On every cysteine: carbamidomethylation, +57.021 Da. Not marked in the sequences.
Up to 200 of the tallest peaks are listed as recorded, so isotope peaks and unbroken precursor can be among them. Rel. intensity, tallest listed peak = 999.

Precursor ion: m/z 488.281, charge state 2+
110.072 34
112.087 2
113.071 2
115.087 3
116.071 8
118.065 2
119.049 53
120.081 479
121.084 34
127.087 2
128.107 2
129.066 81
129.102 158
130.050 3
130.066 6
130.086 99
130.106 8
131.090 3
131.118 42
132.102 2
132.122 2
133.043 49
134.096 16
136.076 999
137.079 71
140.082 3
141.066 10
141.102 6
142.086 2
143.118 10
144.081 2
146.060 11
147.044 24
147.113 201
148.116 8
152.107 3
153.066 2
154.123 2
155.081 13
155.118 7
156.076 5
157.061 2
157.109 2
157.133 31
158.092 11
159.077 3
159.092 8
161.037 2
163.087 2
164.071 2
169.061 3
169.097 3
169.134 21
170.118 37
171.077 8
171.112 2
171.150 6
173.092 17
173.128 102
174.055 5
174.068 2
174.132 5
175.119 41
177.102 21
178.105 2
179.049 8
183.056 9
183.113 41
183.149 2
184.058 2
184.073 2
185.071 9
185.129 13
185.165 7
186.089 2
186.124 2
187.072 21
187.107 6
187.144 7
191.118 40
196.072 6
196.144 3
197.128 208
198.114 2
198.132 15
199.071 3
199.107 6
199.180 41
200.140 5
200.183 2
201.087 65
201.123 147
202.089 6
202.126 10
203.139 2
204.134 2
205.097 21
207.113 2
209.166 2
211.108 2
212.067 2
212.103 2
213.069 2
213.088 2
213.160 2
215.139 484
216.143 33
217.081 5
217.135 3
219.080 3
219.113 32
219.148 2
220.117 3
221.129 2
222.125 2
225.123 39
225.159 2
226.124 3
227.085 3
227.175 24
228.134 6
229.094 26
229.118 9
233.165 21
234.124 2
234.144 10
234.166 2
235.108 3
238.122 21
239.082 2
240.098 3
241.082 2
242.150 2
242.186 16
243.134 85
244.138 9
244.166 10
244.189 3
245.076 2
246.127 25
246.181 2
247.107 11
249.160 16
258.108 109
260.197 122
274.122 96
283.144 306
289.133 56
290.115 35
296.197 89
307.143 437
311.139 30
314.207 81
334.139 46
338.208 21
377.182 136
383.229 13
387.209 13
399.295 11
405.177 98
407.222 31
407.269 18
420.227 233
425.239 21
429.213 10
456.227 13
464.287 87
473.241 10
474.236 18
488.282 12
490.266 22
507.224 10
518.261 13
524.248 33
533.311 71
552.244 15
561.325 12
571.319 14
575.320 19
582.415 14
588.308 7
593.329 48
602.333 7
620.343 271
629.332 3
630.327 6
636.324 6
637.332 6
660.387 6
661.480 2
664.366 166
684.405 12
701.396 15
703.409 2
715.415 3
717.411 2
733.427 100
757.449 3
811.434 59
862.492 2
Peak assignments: 147.113 [y1] | 307.143 [y2] | 420.227 [y3] | 533.311 [y4] | 620.343 [y5] | 733.427 [y6] | 243.134 [b2] | 129.102 [y1-H2O] | 130.086 [y1-NH3] | 289.133 [y2-H2O] | 290.115 [y2-NH3] | 602.333 [y5-H2O] | 715.415 [y6-H2O] | 225.123 [b2-H2O] | 338.208 [b3-H2O] | 425.239 [b4-H2O] | 811.434 [b7-H2O] | 215.139 [a2] | 488.282 [precursor^2+] | 296.197 [internal IIS-H2O] | 314.207 [internal IIS] | 387.209 [internal ILC] | 474.236 [internal SILC] | 133.043 [Imm-C(cam)] | 131.090 [y1-NH3 M+1] | 148.116 [y1 M+1] | 216.143 [a2 M+1] | 226.124 [b2-H2O M+1] | 244.138 [b2 M+1]
ID: EIISILCK
ID confidence: high
Runners-up: EILSILCK (very low)
The sequence fits with Ile and with Leu.
Theoretical neutral mass: 974.5471 Da; Matched intensity: 36%; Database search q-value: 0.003; Neutral mass: 974.547 Da; Residues the ladder does not order: E1-I2

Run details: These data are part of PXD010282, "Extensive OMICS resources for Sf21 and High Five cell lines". Species in the dataset: Spodoptera frugiperda and Trichoplusia ni. Conditions of this sample: strain: Sf21; material: cells; extract: tryptic peptides, high pH reversed-phase prefractionated; method: MaxQuant Andromeda peak list, HCD FTMS. The proteins underwent trypsin digestion. Multiply charged fragments may be listed at their singly charged m/z, since the data were charge-deconvoluted.